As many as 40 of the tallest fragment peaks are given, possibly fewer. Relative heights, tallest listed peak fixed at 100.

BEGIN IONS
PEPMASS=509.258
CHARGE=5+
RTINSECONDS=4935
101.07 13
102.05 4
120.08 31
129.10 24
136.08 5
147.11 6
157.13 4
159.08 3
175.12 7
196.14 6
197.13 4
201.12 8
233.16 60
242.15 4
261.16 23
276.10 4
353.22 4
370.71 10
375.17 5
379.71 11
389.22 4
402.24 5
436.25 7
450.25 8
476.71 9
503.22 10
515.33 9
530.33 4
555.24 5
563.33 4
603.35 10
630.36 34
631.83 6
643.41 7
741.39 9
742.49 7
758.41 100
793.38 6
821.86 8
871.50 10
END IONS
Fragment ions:
immonium Q	101.07
immonium E	102.05
y1-H2O	129.10
y1	147.11
y4-NH3++	201.12
y6	603.35
b15++	821.86
Ranked matches: {"GDLHIDDHHTVEDTGIAIGQAISK": 0.60, "none of these": 0.40}

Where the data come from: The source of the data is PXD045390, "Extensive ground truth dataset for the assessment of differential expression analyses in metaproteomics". The digesting enzyme was trypsin. The spectra come from Orbitrap Exploris 480, and fragmentation was by HCD.